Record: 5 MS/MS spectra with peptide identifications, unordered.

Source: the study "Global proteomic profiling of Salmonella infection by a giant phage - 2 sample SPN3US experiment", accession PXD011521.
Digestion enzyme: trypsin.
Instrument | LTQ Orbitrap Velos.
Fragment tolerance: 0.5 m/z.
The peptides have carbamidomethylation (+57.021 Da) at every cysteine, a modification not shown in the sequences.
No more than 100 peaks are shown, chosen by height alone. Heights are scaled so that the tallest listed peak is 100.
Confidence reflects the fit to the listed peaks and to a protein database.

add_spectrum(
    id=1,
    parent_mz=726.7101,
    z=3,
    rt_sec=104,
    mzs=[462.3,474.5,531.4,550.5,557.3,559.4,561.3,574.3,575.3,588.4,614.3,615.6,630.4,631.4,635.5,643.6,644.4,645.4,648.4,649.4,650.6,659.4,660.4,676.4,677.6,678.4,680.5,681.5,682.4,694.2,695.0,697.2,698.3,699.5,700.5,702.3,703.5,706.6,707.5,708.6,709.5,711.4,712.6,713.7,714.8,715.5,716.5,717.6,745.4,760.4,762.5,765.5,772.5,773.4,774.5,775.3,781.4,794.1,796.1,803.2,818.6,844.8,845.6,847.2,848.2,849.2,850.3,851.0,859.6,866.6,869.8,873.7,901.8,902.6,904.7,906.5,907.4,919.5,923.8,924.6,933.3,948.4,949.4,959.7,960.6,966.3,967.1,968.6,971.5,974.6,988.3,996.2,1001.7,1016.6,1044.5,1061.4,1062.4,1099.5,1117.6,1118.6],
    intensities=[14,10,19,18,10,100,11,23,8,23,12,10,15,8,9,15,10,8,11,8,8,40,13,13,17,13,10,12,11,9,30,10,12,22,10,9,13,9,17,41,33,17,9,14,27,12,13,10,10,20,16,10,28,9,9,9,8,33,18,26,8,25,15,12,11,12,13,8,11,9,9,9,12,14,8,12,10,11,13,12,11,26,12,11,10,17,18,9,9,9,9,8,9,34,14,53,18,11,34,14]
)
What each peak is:
| m/z | ion |
|---|---|
| 531.4 | b10^2 |
| 557.3 | b5-NH3 |
| 559.4 | y10^2 |
| 574.3 | b5 |
| 575.3 | b5 M+1 |
| 588.4 | y5 |
| 614.3 | b6-NH3 |
| 630.4 | b12^2 |
| 659.4 | y6 |
| 660.4 | y6 M+1 |
| 708.6 | y13^2 |
| 745.4 | b7-NH3 |
| 760.4 | b14^2 |
| 772.5 | y7 |
| 773.4 | y7 M+1 |
| 794.1 | y15-H2O^2 |
| 796.1 | b15^2 |
| 859.6 | y16^2 |
| 919.5 | y8 |
| 948.4 | b9 |
| 949.4 | b9 M+1 |
| 1016.6 | b19^2 |
| 1061.4 | b10 |
| 1062.4 | b10 M+1 |
| 1117.6 | y10 |
| 1118.6 | y10 M+1 |
Likeliest peptide: ANQFLGMDALPTFIANDVIK [99%]
PTMs: none
Residues whose order the peaks leave open: A1-F4, G6-M7, D8-A9, P11-T12, N16-I19

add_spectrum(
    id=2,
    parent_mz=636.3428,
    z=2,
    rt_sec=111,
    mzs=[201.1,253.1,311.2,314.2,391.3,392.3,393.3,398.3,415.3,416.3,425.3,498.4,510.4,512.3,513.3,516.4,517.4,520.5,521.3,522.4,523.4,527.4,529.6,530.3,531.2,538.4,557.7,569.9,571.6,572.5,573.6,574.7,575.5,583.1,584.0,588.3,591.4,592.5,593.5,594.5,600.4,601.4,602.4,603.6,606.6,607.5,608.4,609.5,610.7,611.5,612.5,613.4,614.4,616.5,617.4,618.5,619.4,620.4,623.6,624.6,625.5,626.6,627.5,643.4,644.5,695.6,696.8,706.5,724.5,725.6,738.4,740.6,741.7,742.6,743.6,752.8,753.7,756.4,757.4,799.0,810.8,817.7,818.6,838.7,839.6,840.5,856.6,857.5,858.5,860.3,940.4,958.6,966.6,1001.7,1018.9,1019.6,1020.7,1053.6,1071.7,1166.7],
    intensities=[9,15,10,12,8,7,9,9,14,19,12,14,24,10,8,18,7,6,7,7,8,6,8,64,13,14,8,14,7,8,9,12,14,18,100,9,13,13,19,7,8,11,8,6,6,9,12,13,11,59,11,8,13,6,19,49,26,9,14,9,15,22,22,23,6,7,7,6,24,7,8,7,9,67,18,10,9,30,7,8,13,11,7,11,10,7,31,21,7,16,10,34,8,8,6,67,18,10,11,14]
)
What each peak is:
| m/z | ion |
|---|---|
| 201.1 | b2 |
| 253.1 | y2 |
| 314.2 | b3 |
| 415.3 | b4 |
| 416.3 | y3 |
| 498.4 | b5-H2O |
| 512.3 | y4-H2O |
| 516.4 | b5 |
| 517.4 | b5 M+1 |
| 530.3 | y4 |
| 531.2 | y4 M+1 |
| 611.5 | b6-H2O |
| 612.5 | b6-H2O M+1 |
| 643.4 | y5 |
| 644.5 | y5 M+1 |
| 724.5 | b7-H2O |
| 738.4 | y6-H2O |
| 742.6 | b7 |
| 743.6 | b7 M+1 |
| 756.4 | y6 |
| 757.4 | y6 M+1 |
| 838.7 | b8-H2O |
| 856.6 | b8 |
| 857.5 | y7 |
| 858.5 | y7 M+1 |
| 958.6 | y8 |
| 1001.7 | b9-H2O |
| 1019.6 | b9 |
| 1020.7 | b9 M+1 |
| 1053.6 | y9-H2O |
| 1071.7 | y9 |
| 1166.7 | b10 |
Likeliest peptide: TVITTLLNYFS [99%]
PTMs: none
Residues whose order the peaks leave open: T1-V2

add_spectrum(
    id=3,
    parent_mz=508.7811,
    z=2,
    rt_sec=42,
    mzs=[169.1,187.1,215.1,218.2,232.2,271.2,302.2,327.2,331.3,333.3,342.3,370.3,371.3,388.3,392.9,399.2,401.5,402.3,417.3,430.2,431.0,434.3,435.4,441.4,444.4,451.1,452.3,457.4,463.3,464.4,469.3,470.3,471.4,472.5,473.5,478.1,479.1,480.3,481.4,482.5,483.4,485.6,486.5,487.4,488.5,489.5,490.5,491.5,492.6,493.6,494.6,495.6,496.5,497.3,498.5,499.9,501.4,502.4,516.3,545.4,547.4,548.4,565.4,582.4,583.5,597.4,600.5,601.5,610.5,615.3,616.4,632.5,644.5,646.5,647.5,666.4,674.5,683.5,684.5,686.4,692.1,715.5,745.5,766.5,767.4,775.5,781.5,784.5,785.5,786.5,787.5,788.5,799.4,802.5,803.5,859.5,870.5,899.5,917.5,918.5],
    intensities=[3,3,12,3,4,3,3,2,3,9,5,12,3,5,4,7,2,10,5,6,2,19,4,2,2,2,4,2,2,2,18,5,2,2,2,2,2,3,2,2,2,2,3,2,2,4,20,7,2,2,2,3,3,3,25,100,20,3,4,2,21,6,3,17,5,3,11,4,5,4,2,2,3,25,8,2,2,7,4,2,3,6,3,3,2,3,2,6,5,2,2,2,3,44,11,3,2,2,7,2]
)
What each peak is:
| m/z | ion |
|---|---|
| 187.1 | a2 |
| 215.1 | b2 |
| 218.2 | y2 |
| 302.2 | b3 |
| 331.3 | y3 |
| 399.2 | b4-H2O |
| 402.3 | y4 |
| 417.3 | b4 |
| 499.9 | p-H2O^2 |
| 501.4 | y5 |
| 502.4 | y5 M+1 |
| 516.3 | b5 |
| 582.4 | y6-H2O |
| 597.4 | b6-H2O |
| 600.5 | y6 |
| 601.5 | y6 M+1 |
| 615.3 | b6 |
| 616.4 | b6 M+1 |
| 686.4 | b7 |
| 715.5 | y7 |
| 781.5 | b8-H2O |
| 784.5 | y8-H2O |
| 799.4 | b8 |
| 802.5 | y8 |
| 803.5 | y8 M+1 |
| 870.5 | b9 |
| 917.5 | y9 |
| 918.5 | y9 M+1 |
Likeliest peptide: VDSDVVALAK [99%]
PTMs: none
Residues whose order the peaks leave open: none

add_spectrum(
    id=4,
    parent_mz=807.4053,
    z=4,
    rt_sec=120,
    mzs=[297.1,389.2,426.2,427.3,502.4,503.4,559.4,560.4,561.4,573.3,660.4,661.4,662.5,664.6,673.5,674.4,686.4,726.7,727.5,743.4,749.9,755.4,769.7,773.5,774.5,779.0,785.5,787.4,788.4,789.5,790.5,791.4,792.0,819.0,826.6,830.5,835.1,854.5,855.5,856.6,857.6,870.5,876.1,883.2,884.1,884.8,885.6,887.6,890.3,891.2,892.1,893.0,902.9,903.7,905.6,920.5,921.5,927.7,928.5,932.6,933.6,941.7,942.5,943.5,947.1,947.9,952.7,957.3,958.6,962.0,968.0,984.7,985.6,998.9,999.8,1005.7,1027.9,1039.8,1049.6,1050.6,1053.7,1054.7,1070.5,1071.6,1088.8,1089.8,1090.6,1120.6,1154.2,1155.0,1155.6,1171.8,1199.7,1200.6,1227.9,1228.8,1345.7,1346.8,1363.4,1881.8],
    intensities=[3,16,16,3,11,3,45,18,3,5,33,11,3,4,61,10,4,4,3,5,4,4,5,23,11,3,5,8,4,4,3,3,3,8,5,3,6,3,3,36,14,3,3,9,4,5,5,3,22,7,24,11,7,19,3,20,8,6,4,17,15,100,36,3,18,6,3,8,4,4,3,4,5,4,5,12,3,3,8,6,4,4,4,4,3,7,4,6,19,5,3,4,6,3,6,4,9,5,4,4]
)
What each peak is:
| m/z | ion |
|---|---|
| 389.2 | y3 |
| 502.4 | y4 |
| 503.4 | y4 M+1 |
| 559.4 | y5 |
| 560.4 | y5 M+1 |
| 660.4 | y6 |
| 661.4 | y6 M+1 |
| 673.5 | y13^2 |
| 773.5 | y7 |
| 774.5 | y7 M+1 |
| 830.5 | b7 |
| 856.6 | b15^2 |
| 883.2 | b16-H2O^2 |
| 892.1 | b16^2 |
| 920.5 | y8 |
| 921.5 | y8 M+1 |
| 932.6 | b17-H2O^2 |
| 941.7 | b17^2 |
| 1049.6 | y9 |
| 1050.6 | y9 M+1 |
| 1071.6 | a10 |
| 1089.8 | b21^2 |
| 1120.6 | y10 |
| 1154.2 | b22^2 |
| 1345.7 | y13 |
| 1346.8 | y13 M+1 |
| 1363.4 | b26^2 |
Likeliest peptide: NVICDIDGVLM(ox)HDNVAVPGAAEFLTGILEK [99%]
PTMs: oxidation on M11
Residues whose order the peaks leave open: N1-D7, G8-V15, P18-A20, L28-K30

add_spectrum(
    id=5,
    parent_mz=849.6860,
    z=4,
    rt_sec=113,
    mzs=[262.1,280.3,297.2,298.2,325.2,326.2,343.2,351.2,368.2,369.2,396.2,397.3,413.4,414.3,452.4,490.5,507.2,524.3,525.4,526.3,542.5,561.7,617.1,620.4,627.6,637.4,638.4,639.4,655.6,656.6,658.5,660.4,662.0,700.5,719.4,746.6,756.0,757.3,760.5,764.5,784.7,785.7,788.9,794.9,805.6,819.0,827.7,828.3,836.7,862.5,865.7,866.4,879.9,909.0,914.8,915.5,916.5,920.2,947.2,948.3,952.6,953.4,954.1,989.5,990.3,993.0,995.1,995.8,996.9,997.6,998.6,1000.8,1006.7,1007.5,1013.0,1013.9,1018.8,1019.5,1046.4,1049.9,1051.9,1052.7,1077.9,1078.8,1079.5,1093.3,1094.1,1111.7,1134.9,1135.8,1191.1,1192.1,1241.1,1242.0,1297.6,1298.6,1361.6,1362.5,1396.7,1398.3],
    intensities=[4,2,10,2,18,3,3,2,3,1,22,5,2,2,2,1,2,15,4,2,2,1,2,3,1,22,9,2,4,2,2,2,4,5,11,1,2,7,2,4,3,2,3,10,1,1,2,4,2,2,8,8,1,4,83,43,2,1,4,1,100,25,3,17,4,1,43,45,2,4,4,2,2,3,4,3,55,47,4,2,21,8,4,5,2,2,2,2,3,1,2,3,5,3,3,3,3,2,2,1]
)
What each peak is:
| m/z | ion |
|---|---|
| 262.1 | y2 |
| 325.2 | b3-H2O |
| 343.2 | b3 |
| 396.2 | b4-H2O |
| 397.3 | b4-H2O M+1 |
| 414.3 | b4 |
| 452.4 | y8^2 |
| 524.3 | b5-H2O |
| 525.4 | b5-H2O M+1 |
| 637.4 | b6-H2O |
| 638.4 | b6-H2O M+1 |
| 719.4 | y20^3 |
| 757.3 | y7-H2O |
| 794.9 | y14^2 |
| 865.7 | y24^3 |
| 914.8 | y25^3 |
| 952.6 | y26^3 or b18-H2O^2 |
| 995.1 | y27^3 |
| 997.6 | b9-H2O |
| 998.6 | b9-H2O M+1 |
| 1051.9 | y29^3 |
| 1297.6 | y24^2 |
| 1361.6 | y12 |
| 1362.5 | y12 M+1 |
| 1396.7 | b13-NH3 |
Likeliest peptide: ENVAQLFNVLLGDSHGLNIETLDKDVALDSR [99%]
PTMs: none
Residues whose order the peaks leave open: E1-N2, Q5-L6, N8-L11, G12-L17, N18-I19, E20-D23, K24-D29, S30-R31